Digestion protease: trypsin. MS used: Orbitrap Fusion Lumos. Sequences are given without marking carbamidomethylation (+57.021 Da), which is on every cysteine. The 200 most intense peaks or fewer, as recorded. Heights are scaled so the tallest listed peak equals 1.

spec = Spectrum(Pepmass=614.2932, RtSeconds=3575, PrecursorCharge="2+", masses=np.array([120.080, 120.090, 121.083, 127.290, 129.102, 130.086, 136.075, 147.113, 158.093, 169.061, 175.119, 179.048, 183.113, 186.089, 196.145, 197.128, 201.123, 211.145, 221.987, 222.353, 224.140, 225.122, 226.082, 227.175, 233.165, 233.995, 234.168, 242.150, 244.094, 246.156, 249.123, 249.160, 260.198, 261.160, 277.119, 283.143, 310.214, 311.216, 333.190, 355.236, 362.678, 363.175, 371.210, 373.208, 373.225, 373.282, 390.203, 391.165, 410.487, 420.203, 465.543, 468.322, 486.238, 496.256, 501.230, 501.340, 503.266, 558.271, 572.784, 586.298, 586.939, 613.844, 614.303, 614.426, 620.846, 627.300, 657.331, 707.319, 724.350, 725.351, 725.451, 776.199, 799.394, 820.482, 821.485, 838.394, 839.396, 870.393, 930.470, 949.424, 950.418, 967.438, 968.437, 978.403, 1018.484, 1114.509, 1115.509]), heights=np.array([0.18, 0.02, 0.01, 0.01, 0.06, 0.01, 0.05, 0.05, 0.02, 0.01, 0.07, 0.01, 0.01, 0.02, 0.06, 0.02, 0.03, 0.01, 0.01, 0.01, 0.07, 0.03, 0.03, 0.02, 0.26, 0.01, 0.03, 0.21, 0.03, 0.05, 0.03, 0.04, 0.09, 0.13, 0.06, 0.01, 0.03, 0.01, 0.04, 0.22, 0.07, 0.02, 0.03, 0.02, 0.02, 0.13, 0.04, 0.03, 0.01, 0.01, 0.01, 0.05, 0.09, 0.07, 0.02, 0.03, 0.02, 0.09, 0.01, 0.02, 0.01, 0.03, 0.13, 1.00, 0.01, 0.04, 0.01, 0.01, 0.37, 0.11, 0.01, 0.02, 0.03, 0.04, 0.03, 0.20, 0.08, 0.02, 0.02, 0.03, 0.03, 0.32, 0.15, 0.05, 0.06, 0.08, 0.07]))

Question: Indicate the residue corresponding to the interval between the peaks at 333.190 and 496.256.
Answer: Gap of 163.066 observed, consistent with residue mass 163.063 for tyrosine (Y).

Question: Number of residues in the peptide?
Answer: Residue count: 10.

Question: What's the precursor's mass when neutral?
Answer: A neutral mass of 1226.572 Da follows from (m/z − 1.00728) × 2.

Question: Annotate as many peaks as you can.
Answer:
mz,ion
175.12,y1
246.16,y2
333.19,y3
496.26,y4
627.30,y5
724.35,y6
362.68,y6^2
838.39,y7
967.44,y8
1114.51,y9
261.16,b2
390.20,b3
158.09,y1-NH3
707.32,y6-NH3
949.42,y8-H2O
950.42,y8-NH3
486.24,b4-H2O
233.17,a2
614.30,precursor^2
226.08,internal-EN-H2O
244.09,internal-EN
249.12,internal-FE-CO
277.12,internal-FE
391.17,internal-FEN
120.08,immonium F
136.08,immonium Y
121.08,immonium F+i
234.17,a2+i
725.35,y6+i
839.40,y7+i
968.44,y8+i
1115.51,y9+i

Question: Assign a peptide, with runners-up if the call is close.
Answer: IFENPMYSAR
Confidence: confident, 99%

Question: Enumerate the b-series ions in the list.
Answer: b2 and b3.

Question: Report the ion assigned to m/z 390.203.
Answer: m/z 390.203 is assigned as b3, that is, the first 3 residues (IFE), charge 1+.

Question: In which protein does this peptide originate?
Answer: Low-density lipoprotein receptor-related protein 2 (LRP2, P98164), residues 4520 to 4529.